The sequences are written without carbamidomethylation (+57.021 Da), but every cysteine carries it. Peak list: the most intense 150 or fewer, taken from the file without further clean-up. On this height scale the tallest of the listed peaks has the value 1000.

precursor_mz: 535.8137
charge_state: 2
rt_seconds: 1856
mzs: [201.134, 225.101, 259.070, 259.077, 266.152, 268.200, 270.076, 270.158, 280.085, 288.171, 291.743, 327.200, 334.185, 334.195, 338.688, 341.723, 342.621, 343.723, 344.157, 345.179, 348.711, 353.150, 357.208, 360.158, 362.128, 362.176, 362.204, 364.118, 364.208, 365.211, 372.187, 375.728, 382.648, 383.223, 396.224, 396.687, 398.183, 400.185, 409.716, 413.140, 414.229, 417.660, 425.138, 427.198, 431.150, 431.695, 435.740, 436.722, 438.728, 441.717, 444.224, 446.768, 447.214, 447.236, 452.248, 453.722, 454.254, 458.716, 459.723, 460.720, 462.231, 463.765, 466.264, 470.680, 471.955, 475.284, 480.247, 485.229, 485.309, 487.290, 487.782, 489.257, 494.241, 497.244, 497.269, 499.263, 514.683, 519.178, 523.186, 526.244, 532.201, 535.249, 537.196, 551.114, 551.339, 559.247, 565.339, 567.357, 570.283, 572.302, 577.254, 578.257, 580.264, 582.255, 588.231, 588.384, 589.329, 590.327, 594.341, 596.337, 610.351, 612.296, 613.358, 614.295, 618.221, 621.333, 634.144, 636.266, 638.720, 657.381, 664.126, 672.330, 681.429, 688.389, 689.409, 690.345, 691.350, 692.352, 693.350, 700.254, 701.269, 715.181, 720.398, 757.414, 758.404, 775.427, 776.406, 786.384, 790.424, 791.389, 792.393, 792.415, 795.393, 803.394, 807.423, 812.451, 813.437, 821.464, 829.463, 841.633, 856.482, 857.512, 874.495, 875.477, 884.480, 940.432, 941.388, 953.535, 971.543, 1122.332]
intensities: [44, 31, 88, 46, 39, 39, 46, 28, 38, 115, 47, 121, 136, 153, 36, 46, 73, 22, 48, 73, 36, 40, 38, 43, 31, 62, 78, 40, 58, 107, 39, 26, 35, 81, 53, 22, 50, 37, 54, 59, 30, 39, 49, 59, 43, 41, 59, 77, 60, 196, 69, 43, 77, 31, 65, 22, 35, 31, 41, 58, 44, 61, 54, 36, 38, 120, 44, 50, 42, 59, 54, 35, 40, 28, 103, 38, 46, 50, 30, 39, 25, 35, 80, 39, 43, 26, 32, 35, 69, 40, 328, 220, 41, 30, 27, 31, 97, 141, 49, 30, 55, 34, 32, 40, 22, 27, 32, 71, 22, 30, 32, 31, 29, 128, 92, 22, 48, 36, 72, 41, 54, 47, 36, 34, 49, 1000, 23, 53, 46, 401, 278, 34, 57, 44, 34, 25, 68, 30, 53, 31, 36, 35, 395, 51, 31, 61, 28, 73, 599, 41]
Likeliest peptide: VPVSVNLQSK (prob. 0.99)
Precursor error: -0.3 ppm
Cleavages seen: 7 of 9
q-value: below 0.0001
Residues the ladder does not order: Q8-K10
Peak annotations: y7 775.427 | y9 971.543 | y8 874.495 | y6 688.389 | int(VNL) 327.200 | y4 475.284 | b4-H2O 365.211 | int(PVSVN) 497.269 | y5 589.329 | b4 383.223 | y3 362.204 | y3-NH3 345.179 | y9-H2O 953.535 | int(PVSVNL) 610.351 | y7-NH3 758.404 | y5-NH3 572.302 | a3 268.200 | y8-H2O 856.482 | y7-H2O 757.414 | b6 596.337 | int(SVNL) 414.229

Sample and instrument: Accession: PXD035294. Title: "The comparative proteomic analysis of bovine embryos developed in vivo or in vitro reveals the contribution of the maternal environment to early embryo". Organism of origin: Bos taurus. Digestion of the proteins employed trypsin. Spectra were acquired on timsTOF.